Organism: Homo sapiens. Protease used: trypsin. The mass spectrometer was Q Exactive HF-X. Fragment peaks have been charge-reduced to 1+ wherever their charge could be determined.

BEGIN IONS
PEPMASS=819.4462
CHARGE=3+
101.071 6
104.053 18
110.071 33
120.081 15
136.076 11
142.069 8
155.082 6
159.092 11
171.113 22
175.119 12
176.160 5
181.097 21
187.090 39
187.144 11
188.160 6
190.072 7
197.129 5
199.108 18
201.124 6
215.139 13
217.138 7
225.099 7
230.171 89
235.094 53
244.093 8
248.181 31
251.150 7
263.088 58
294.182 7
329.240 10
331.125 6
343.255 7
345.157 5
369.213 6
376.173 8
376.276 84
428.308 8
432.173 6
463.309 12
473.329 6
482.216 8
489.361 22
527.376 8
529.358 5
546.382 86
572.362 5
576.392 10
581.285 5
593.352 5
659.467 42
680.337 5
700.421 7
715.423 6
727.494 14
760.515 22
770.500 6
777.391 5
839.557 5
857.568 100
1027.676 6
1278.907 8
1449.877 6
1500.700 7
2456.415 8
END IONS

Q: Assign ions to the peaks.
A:
376.28 → y1
489.36 → y2
546.38 → y3
659.47 → y4
760.52 → y5
857.57 → y6
1027.68 → y8
263.09 → b2
376.17 → b3
1500.70 → b13
529.36 → y3-NH3
839.56 → y6-H2O
235.09 → a2
171.11 → int(AV)
181.10 → int(PT-H2O)
187.14 → int(IT-CO)
197.13 → int(VP)
199.11 → int(PT)
215.14 → int(IT)
225.10 → int(HS)
244.09 → int(QD)
251.15 → int(LH)
331.13 → int(SQD)
345.16 → int(SWA)
369.21 → int(AVPT)
432.17 → int(TSQD)
482.22 → int(HSWA)
101.07 → imm. Q
104.05 → imm. M
110.07 → imm. H
159.09 → imm. W
230.17 → cleaved tag

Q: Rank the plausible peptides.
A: MMITSQDVLHSWAVPTLGLK[TMT6plex] [99%]